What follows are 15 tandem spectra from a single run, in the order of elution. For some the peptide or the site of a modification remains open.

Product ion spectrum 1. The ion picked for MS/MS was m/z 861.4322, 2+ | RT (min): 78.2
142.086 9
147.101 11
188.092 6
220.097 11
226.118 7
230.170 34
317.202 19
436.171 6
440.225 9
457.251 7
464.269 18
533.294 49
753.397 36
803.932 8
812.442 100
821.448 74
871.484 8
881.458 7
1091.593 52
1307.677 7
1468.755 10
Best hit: (+229.16)-SFS(+79.97)PLQPGAAPQGR
Reliability: highly likely, 90%
Elemental formula: C70[13C]4H118N20[15N]O24P
Intensity explained: 72%
Cleavages seen: 6 of 13
Precursor neutral mass: 1720.850 Da
Assignments: 226.118 -> internal QP, 230.170 -> tag ion, 317.202 -> b1, 440.225 -> y4-NH3, 457.251 -> y4, 464.269 -> b2, 533.294 -> b3-H3PO4, 753.397 -> y8, 812.442 -> parent-H3PO4++, 871.484 -> b6-H3PO4, 881.458 -> y9, 1091.593 -> y11, 1307.677 -> y13-H3PO4

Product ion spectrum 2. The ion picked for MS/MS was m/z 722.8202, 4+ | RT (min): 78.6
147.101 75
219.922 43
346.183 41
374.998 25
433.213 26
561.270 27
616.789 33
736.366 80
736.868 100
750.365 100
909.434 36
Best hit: (+229.16)-DSEGDSQGARPGLPY(+79.97)GLSDDESGGGR
Reliability: less likely, 35%
Runners-up: (+229.16)-DSEGDSQGARPGLPYGLS(+79.97)DDESGGGR, less likely, 20%; anything else, about even, 45%
Positional isomers that this scan does not fully resolve.
Precursor neutral mass: 2887.252 Da
Assignments, assuming the first: 346.183 -> y4, 433.213 -> y5, 561.270 -> b3, 616.789 -> b10++, 750.365 -> b13++

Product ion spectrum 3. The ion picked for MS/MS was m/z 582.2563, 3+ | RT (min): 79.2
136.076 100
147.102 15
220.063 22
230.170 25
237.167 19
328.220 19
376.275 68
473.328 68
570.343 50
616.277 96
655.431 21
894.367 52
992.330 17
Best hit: (+229.16)-SDS(+79.97)DYDLS(+79.97)PK(+229.16)
Reliability: about even, 50%
Runners-up: (+229.16)-S(+79.97)DSDYDLS(+79.97)PK(+229.16), less likely, 35%
Positional isomers that this scan does not fully resolve.
Precursor neutral mass: 1743.747 Da
Assignments, assuming the first: 136.076 -> imm. Y, 230.170 -> tag ion, 237.167 -> y2++, 328.220 -> y4-H3PO4++, 376.275 -> y1, 473.328 -> y2, 616.277 -> b4-H3PO4, 655.431 -> y4-H3PO4, 894.367 -> b6-H3PO4, 992.330 -> b6

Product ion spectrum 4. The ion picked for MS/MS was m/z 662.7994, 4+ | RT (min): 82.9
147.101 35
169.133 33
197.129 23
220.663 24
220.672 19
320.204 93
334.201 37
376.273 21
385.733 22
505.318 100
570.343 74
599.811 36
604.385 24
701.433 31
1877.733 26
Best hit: (+229.16)-ASLS(+79.97)PM(+15.99)DEPVPDSES(+79.97)PVEK(+229.16)
Reliability: more likely than not, 80%
Runners-up: (+229.16)-AS(+79.97)LSPM(+15.99)DEPVPDSES(+79.97)PVEK(+229.16), less likely, 5%; anything else, less likely, 15%
Positional isomers that this scan does not fully resolve.
Precursor neutral mass: 2647.168 Da
Assignments, assuming the first: 169.133 -> internal PV-CO, 197.129 -> internal PV, 376.273 -> y1, 385.733 -> y5-H3PO4++, 505.318 -> y2, 570.343 -> b4-H3PO4, 599.811 -> y9-H3PO4++, 604.385 -> y3, 701.433 -> y4

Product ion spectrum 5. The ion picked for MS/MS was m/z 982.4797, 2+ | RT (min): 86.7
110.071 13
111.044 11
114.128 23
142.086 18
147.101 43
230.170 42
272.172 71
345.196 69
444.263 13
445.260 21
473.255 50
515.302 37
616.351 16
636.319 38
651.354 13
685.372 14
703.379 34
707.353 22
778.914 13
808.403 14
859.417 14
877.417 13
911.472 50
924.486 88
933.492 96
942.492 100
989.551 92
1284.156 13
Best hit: (+229.16)-DGAYATS(+79.97)PLQHLEPR
Reliability: almost certain, 99%
Elemental formula: C80[13C]4H132N22[15N]O29P
Intensity explained: 53%
Cleavages seen: 8 of 14
Precursor neutral mass: 1962.945 Da
Assignments: 110.071 -> imm. H, 230.170 -> tag ion, 272.172 -> y2, 345.196 -> b1, 445.260 -> a3, 473.255 -> b3, 636.319 -> b4, 651.354 -> y5, 707.353 -> b5, 808.403 -> b6, 877.417 -> b7-H3PO4, 933.492 -> parent-H3PO4++, 989.551 -> y8

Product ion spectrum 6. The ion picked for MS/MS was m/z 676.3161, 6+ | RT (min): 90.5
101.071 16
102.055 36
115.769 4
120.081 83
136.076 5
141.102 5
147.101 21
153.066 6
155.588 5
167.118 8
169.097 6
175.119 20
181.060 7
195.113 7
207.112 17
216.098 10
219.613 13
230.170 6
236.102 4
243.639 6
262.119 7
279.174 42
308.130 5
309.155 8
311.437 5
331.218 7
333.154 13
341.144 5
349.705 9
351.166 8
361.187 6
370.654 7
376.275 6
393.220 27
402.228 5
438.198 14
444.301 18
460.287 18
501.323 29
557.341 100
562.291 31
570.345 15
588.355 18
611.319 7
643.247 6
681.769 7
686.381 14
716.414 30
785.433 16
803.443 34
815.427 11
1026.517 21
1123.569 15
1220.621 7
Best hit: (+229.16)-TLGSQSFNTSDSTM(+15.99)LT(+79.97)PPSS(+79.97)PPPPPPPNEEPATLR
Reliability: less likely, 15%
Runners-up: (+229.16)-TLGSQSFNTS(+79.97)DSTM(+15.99)LTPPSS(+79.97)PPPPPPPNEEPATLR, less likely, 5%; (+229.16)-TLGSQSFNTSDS(+79.97)TM(+15.99)LTPPSS(+79.97)PPPPPPPNEEPATLR, less likely, 5%; (+229.16)-TLGSQSFNT(+79.97)SDSTM(+15.99)LTPPSS(+79.97)PPPPPPPNEEPATLR, less likely, 5%; anything else, more likely than not, 70%
Positional isomers that this scan does not fully resolve.
Precursor neutral mass: 4051.853 Da
Assignments, assuming the first: 101.071 -> imm. Q, 102.055 -> imm. E, 120.081 -> imm. F, 141.102 -> internal PA-CO, 167.118 -> internal PP-CO, 169.097 -> internal PA, 175.119 -> y1, 195.113 -> internal PP, 216.098 -> internal SQ, 230.170 -> tag ion, 262.119 -> internal FN, 279.174 -> y5++, 309.155 -> internal PPN, 331.218 -> b1, 341.144 -> internal PNE, 438.198 -> internal PPNE, 444.301 -> b2, 460.287 -> y4, 501.323 -> b3, 557.341 -> y5, 562.291 -> y10++, 570.345 -> b4-H2O, 588.355 -> b4, 643.247 -> internal PPSS(+79.97)PP, 686.381 -> y6, 716.414 -> b5, 785.433 -> b6-H2O, 803.443 -> b6, 815.427 -> y7, 1026.517 -> y9, 1123.569 -> y10, 1220.621 -> y11

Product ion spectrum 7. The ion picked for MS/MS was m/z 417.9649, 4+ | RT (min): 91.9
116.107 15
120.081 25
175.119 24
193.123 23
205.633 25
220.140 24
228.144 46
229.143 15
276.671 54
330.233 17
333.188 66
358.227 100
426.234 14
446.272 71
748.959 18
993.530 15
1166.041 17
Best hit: (+229.16)-QPPM(+15.99)FS(+79.97)PLISAR
Reliability: highly likely, 90%
Elemental formula: C69[13C]4H119N17[15N]O22PS
Intensity explained: 61%
Cleavages seen: 4 of 11
Precursor neutral mass: 1667.830 Da
Assignments: 120.081 -> imm. F, 175.119 -> y1, 228.144 -> y2-H2O, 330.233 -> a1, 333.188 -> y3, 358.227 -> b1, 446.272 -> y4

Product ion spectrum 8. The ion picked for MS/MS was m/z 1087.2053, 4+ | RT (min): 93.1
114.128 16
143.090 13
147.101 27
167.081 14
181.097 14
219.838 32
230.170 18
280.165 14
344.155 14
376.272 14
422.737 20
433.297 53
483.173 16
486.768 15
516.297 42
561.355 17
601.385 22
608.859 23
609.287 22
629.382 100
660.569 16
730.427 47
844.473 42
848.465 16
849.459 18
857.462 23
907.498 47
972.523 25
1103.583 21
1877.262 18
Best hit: (+229.16)-AASGITNQMSIDELS(+79.97)PC(+57.02)EEEAPSS(+79.97)PAEDEHNQNGNLD
Reliability: less likely, 30%
Runners-up: (+229.16)-AASGITNQMSIDELSPC(+57.02)EEEAPS(+79.97)S(+79.97)PAEDEHNQNGNLD, less likely, 10%; (+229.16)-AASGITNQMSIDELS(+79.97)PC(+57.02)EEEAPS(+79.97)SPAEDEHNQNGNLD, less likely, 5%; (+229.16)-AASGITNQMS(+79.97)IDELSPC(+57.02)EEEAPSS(+79.97)PAEDEHNQNGNLD, less likely, 5%; anything else, about even, 50%
Positional isomers that this scan does not fully resolve.
Precursor neutral mass: 4344.792 Da
Assignments, assuming the first: 230.170 -> tag ion, 344.155 -> internal TNQ, 516.297 -> b4, 601.385 -> a5, 629.382 -> b5, 730.427 -> b6, 844.473 -> b7, 972.523 -> b8, 1103.583 -> b9

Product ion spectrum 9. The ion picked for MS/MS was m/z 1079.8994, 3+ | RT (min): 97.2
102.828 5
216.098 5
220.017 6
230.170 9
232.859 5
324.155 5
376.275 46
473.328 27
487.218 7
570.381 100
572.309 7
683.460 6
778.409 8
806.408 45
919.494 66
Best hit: (+229.16)-ASSTTELPPEYLTS(+79.97)PLSQQSQLPPK(+229.16)
Reliability: less likely, 35%
Runners-up: (+229.16)-ASSTTELPPEYLTSPLSQQS(+79.97)QLPPK(+229.16), less likely, 20%; (+229.16)-ASSTTELPPEY(+79.97)LTSPLSQQSQLPPK(+229.16), less likely, 15%; (+229.16)-ASSTTELPPEYLTSPLS(+79.97)QQSQLPPK(+229.16), less likely, 10%; anything else, less likely, 20%
Positional isomers that this scan does not fully resolve.
Precursor neutral mass: 3236.676 Da
Assignments, assuming the first: 216.098 -> internal SQ, 230.170 -> tag ion, 324.155 -> internal PPE, 376.275 -> y1, 473.328 -> y2, 487.218 -> internal PPEY, 570.381 -> y3, 683.460 -> y4, 778.409 -> a6, 806.408 -> b6, 919.494 -> b7

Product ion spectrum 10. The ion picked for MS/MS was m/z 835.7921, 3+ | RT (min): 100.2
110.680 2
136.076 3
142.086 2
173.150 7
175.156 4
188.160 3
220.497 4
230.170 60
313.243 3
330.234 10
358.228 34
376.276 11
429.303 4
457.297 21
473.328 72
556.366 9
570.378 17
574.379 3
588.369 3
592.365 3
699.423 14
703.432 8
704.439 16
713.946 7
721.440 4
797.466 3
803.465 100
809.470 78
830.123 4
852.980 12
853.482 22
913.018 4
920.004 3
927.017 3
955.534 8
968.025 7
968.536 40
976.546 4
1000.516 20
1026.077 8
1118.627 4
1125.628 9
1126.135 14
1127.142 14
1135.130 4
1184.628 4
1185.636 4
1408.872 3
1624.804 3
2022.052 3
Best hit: (+229.16)-QVLEGEDIAYK(+229.16)FT(+79.97)PK(+229.16)
Reliability: highly likely, 95%
Elemental formula: C104[13C]12H185N21[15N]3O34P
Intensity explained: 50%
Cleavages seen: 9 of 14
Precursor neutral mass: 2504.354 Da
Assignments: 136.076 -> imm. Y, 230.170 -> tag ion, 330.234 -> a1, 358.228 -> b1, 376.276 -> y1, 429.303 -> a2, 457.297 -> b2, 473.328 -> y2, 556.366 -> y3-H3PO4, 570.378 -> b3, 592.365 -> internal AYK(+229.16), 699.423 -> b4, 703.432 -> y4-H3PO4, 704.439 -> y8-H3PO4++, 830.123 -> parent-NH3+++, 852.980 -> b11++, 853.482 -> b11++ iso1, 968.025 -> b13-H3PO4++, 1000.516 -> b7, 1184.628 -> b9, 1185.636 -> b9 iso1

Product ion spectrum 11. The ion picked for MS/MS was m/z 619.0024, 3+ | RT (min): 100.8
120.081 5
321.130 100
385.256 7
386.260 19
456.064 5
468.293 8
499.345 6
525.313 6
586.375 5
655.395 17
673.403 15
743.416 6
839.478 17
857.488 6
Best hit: (+229.16)-GVLSSPSLAFTT(+79.97)PIR
Reliability: highly likely, 95%
Elemental formula: C78[13C]4H137N19[15N]O26P
Intensity explained: 47%
Cleavages seen: 6 of 14
Precursor neutral mass: 1853.985 Da
Assignments: 120.081 -> imm. F, 385.256 -> y3, 386.260 -> b2, 468.293 -> y4-H3PO4, 499.345 -> b3, 586.375 -> b4, 655.395 -> b5-H2O, 673.403 -> b5, 839.478 -> b7-H2O, 857.488 -> b7

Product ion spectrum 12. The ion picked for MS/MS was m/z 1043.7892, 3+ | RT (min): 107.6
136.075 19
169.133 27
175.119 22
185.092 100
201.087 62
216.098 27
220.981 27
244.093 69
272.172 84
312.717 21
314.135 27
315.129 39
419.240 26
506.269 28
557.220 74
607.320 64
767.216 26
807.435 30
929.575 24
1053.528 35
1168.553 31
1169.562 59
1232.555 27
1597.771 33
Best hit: (+42.01)-AAENEASQESALGAYS(+79.97)PVDYM(+15.99)SITSFPR
Reliability: about even, 40%
Runners-up: (+42.01)-AAENEAS(+79.97)QESALGAYSPVDYM(+15.99)SITSFPR, less likely, 20%; (+42.01)-AAENEASQES(+79.97)ALGAYSPVDYM(+15.99)SITSFPR, less likely, 15%; (+42.01)-AAENEASQESALGAY(+79.97)SPVDYM(+15.99)SITSFPR, less likely, 10%
Positional isomers that this scan does not fully resolve.
Precursor neutral mass: 3128.346 Da
Assignments, assuming the first: 136.075 -> imm. Y, 175.119 -> y1, 185.092 -> b2, 201.087 -> internal AE, 216.098 -> internal SQ, 244.093 -> internal EN, 272.172 -> y2, 314.135 -> b3, 315.129 -> internal AEN, 419.240 -> y3, 506.269 -> y4, 557.220 -> b5, 607.320 -> y5, 807.435 -> y7, 1053.528 -> y9-CH4SO, 1232.555 -> y10

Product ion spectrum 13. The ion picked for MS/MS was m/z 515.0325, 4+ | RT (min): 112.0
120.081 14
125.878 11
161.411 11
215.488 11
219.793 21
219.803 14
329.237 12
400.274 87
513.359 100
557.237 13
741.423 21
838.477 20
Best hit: (+229.16)-VAIPPS(+79.97)PFTPPELNLR
Reliability: about even, 55%
Runners-up: (+229.16)-VAIPPSPFT(+79.97)PPELNLR, less likely, 35%
Positional isomers that this scan does not fully resolve.
Precursor neutral mass: 2056.101 Da
Assignments, assuming the first: 120.081 -> imm. F, 329.237 -> b1, 400.274 -> b2, 513.359 -> b3, 741.423 -> y6, 838.477 -> y7

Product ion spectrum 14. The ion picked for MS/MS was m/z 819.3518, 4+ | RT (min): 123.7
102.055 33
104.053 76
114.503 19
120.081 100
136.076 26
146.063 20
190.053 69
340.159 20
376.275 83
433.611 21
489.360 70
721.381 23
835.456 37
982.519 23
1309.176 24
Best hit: (+42.01)-M(+15.99)EDSMDMDMS(+79.97)PLRPQNYLFGC(+57.02)ELK(+229.16)
Reliability: less likely, 35%
Runners-up: (+42.01)-M(+15.99)EDS(+79.97)MDMDMSPLRPQNYLFGC(+57.02)ELK(+229.16), less likely, 15%; anything else, about even, 50%
Positional isomers that this scan does not fully resolve.
Precursor neutral mass: 3273.378 Da
Assignments, assuming the first: 102.055 -> imm. E, 104.053 -> imm. M, 120.081 -> imm. F, 136.076 -> imm. Y, 190.053 -> b1, 340.159 -> internal PQN, 376.275 -> y1, 489.360 -> y2, 835.456 -> y5, 982.519 -> y6

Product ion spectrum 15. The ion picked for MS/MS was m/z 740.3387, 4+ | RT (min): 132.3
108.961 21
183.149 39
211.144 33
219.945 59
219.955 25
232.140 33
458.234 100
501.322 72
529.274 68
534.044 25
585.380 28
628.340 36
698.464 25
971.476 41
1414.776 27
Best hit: (+229.16)-TGLC(+57.02)S(+79.97)PEDNSLT(+79.97)PLLDEVVAPEGR
Reliability: about even, 60%
Runners-up: (+229.16)-TGLC(+57.02)S(+79.97)PEDNS(+79.97)LTPLLDEVVAPEGR, less likely, 25%; anything else, less likely, 15%
Positional isomers that this scan does not fully resolve.
Precursor neutral mass: 2957.326 Da
Assignments, assuming the first: 183.149 -> internal PL-CO, 211.144 -> internal PL, 232.140 -> y2, 458.234 -> y4, 501.322 -> b3, 529.274 -> y5, 628.340 -> y6, 971.476 -> y9

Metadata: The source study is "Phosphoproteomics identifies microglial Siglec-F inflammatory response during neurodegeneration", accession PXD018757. This sample is of Mus musculus origin. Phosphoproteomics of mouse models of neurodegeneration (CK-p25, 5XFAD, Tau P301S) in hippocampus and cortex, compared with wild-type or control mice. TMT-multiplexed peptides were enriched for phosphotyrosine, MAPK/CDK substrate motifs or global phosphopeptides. Sample conditions: method: TMT labelled, phosphopeptide enrichment, LC-MS/MS. The protease here was trypsin. Which fragmentation method? HCD.